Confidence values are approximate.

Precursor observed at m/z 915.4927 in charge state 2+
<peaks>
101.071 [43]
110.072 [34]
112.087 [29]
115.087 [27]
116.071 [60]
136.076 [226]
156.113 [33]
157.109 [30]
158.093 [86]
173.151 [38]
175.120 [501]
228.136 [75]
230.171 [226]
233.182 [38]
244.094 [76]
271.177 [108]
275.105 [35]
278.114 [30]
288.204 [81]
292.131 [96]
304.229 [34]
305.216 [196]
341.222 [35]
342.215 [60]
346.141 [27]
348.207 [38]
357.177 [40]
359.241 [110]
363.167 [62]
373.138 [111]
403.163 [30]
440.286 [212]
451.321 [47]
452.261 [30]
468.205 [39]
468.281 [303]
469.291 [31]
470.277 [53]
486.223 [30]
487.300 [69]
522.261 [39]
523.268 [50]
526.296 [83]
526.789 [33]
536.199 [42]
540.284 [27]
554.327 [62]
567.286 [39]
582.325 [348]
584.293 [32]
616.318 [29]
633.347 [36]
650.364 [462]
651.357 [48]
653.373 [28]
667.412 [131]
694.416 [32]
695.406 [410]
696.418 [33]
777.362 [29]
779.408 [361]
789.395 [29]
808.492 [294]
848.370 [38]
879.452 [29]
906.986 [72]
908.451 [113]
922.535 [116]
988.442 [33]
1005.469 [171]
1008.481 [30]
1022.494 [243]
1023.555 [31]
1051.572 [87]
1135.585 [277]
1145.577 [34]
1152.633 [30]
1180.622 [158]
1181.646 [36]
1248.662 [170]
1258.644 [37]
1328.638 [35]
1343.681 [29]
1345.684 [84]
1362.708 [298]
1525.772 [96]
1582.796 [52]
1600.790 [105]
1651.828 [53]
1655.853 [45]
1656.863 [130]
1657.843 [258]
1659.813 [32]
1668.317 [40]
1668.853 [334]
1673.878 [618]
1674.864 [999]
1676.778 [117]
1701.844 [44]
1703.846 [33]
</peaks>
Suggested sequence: [TMTpro]-YNLLNEEYQALR
Assignment confidence: secure, 99%
Precursor mass error: +3.5 ppm
Explained intensity: 60%
Bond coverage: 11 of 11
Protein: Coiled-coil domain-containing protein 136 (Ccdc136, Q3TVA9)
Protein positions: 230-241
Precursor neutral mass: 1828.971 Da
Assigned peaks: imm. Q (101.071) | imm. R-17 (112.087) | imm. Y (136.076) | y1-18 (157.109) | y1-17 (158.093) | y1 (175.120) | internal-NL (228.136) | internal-NE (244.094) | y2-17 (271.177) | y2 (288.204) | internal-YQ (292.131) | intact tag (305.216) | internal-NLL (341.222) | y3-17 (342.215) | internal-LNE (357.177) | y3 (359.241) | internal-YQA (363.167) | internal-NEE (373.138) | a1 (440.286) | b1 (468.281) | y4-18 (469.291) | y4-17 (470.277) | internal-LNEE (486.223) | y4 (487.300) | internal-NEEY (536.199) | a2 (554.327) | b2 (582.325) | y10-17(2+) (616.318) | y5 (650.364) | a3 (667.412) | b3 (695.406) | y6 (779.408) | b4 (808.492) | p-17(2+) (906.986) | y7 (908.451) | b5 (922.535) | y8-17 (1005.469) | y8 (1022.494) | b6 (1051.572) | y9 (1135.585) | a7 (1152.633) | b7 (1180.622) | y10 (1248.662) | b8 (1343.681) | y11-17 (1345.684) | y11 (1362.708) | b11 (1655.853)

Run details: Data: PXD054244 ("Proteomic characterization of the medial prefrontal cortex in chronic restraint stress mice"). The sample material stems from Mus musculus. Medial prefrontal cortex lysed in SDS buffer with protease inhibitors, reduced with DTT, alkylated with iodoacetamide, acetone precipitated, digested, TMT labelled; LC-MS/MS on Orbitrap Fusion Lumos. The protease used was trypsin. Recorded on Orbitrap Fusion Lumos.